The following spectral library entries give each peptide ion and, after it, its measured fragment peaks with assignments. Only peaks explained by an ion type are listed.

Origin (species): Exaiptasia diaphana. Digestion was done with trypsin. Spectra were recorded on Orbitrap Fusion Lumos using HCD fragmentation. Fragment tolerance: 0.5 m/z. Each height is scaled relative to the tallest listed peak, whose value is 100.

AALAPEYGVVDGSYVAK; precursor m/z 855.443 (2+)
129.14   38 "y1-H2O"
136.06   23 "imm. Y"
143.14   28 "b2"
147.06   19 "y1"
218.09   14 "y2"
256.08   100 "b3"
299.12   16 "a4 or y3-H2O"
317.15   10 "y3"
327.17   24 "b4"
480.28   12 "y4"
624.35   36 "y6"
625.28   13 "y6 isotope"
692.40   48 "y13^2+"
739.32   28 "y7"
740.28   10 "y7 isotope"
838.32   43 "y8"
839.43   21 "y8 isotope"
846.57   15 "precursor-H2O^2+"
872.25   11 "b9"
937.36   15 "y9"
938.37   11 "y9 isotope"
994.37   53 "y10"
995.37   27 "y10 isotope"
1157.44   42 "y11"
1158.40   29 "y11 isotope"
1383.50   45 "y13"
1384.50   33 "y13 isotope"
Chance of being right: 99%